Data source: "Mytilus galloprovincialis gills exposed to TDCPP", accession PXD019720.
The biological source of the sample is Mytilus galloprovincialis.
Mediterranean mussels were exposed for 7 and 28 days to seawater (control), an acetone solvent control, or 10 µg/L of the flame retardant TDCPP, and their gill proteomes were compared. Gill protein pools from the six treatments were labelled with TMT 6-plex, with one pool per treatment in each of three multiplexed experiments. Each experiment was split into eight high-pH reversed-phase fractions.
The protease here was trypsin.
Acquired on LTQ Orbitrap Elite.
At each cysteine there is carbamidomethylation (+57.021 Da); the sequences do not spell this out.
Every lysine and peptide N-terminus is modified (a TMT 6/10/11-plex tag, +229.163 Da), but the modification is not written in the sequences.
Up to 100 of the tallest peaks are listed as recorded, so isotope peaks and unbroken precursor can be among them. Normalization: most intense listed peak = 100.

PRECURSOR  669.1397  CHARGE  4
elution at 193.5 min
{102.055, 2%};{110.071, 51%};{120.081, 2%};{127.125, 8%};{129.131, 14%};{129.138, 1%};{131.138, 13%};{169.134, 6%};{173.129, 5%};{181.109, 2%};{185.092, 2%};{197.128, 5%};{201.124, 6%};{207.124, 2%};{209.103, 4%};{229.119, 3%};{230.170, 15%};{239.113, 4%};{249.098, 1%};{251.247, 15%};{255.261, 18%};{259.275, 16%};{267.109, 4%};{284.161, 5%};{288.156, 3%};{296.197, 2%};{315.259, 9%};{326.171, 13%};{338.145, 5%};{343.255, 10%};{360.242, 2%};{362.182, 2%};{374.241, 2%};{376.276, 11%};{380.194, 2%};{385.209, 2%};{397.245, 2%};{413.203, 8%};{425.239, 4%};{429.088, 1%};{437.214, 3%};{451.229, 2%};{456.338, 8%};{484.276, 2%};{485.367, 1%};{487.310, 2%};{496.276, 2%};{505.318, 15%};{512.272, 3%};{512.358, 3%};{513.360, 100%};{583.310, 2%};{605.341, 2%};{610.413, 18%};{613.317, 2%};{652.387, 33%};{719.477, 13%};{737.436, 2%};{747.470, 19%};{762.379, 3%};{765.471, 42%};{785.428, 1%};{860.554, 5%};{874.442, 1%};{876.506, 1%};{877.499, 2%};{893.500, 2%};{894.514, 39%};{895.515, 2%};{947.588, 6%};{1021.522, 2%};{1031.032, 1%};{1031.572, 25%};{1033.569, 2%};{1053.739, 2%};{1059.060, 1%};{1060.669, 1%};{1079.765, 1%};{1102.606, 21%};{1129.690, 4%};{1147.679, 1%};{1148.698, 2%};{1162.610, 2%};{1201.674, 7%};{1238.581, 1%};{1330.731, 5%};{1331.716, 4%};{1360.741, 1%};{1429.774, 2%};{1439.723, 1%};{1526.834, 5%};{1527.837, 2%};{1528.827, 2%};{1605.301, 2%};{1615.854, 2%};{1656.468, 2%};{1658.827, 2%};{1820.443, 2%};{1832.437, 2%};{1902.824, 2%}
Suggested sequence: LLGPHISISPVEVAHELFEK 99%
Modified residues: only the fixed ones
Elemental formula: C119[13C]8H203N27[15N]2O33
Monoisotopic mass: 2672.5307 Da
Mass error: -0.4 ppm
Matched intensity: 84%
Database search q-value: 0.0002
Protein match: Sulfhydryl light chain (MGAL_10B058084, A0A8B6H183)
Matched peaks: immonium E = 102.055, immonium H = 110.071, immonium F = 120.081, tag reporter = 127.125, tag reporter = 129.131, tag reporter = 129.138, tag reporter = 131.138, int PV-CO = 169.134, int IS-CO = 173.129, int AH-CO = 181.109, int SP = 185.092, int PV = 197.128, int IS = 201.124, int AH = 209.103, int VE = 229.119, cleaved tag = 230.170, int HE-CO = 239.113, int HE-H2O = 249.098, int HE = 267.109, int SPV = 284.161, int SIS = 288.156, a1 = 315.259, int PVE = 326.171, int AHE = 338.145, b1 = 343.255, int HEL-H2O = 362.182, b5 2+ = 374.241, y1 = 376.276, int HEL = 380.194, int SISP = 385.209, int ISPV = 397.245, int SPVE = 413.203, int PVEV = 425.239, int EVAH = 437.214, int AHEL = 451.229, b2 = 456.338, a3 = 485.367, y2-H2O = 487.310, int PVEVA = 496.276, y2 = 505.318, b3 = 513.360, y14 3+ = 605.341, b4 = 610.413, y3 = 652.387, a5 = 719.477, b5 = 747.470, y4 = 765.471, b6 = 860.554, y5-H2O = 876.506, y5 = 894.514, y5 isotope = 895.515, b7 = 947.588, y6 = 1031.572, b8 = 1060.669, y7 = 1102.606, b9-H2O = 1129.690, y8 = 1201.674, y9 = 1330.731, y11 = 1526.834, y11 isotope = 1527.837, y11 2nd isotope = 1528.827